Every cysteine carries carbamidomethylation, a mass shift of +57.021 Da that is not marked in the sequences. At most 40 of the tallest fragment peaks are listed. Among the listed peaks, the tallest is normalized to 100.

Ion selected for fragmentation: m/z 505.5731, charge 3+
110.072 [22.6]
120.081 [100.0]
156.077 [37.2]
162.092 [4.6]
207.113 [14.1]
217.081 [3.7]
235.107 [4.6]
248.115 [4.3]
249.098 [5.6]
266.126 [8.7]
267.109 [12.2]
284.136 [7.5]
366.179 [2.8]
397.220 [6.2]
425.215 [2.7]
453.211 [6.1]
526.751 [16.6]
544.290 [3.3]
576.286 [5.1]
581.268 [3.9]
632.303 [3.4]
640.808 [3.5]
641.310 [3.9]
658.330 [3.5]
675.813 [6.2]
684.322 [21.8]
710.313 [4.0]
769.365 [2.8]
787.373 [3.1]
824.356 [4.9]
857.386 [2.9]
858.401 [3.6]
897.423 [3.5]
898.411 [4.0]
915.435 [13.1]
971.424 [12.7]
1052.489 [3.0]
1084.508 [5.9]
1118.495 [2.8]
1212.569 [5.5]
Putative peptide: FSEVHGAENFIQH 99%
PTMs: none
Theoretical neutral mass: 1513.6950 Da
Matched intensity: 88%
Bonds covered: 12 of 12
Organism: Homo sapiens
Measured neutral mass: 1513.697 Da
Peaks accounted for: 110.072 is H immonium, 120.081 is F immonium, 156.077 is y1, 207.113 is a2, 217.081 is int(SE), 235.107 is b2, 266.126 is y2-H2O, 267.109 is y2-NH3, 284.136 is y2, 366.179 is int(EVH), 397.220 is y3, 453.211 is int(SEVH), 526.751 is y9^2, 544.290 is y4, 576.286 is y10^2, 640.808 is y11^2, 641.310 is y5-NH3, 658.330 is y5, 675.813 is y12-NH3^2, 684.322 is y12^2, 769.365 is y6-H2O, 787.373 is y6, 857.386 is b8, 858.401 is y7, 897.423 is y8-H2O, 898.411 is y8-NH3, 915.435 is y8, 971.424 is b9, 1052.489 is y9, 1118.495 is b10

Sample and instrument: organism=Homo sapiens. Precursor fragmentation: HCD.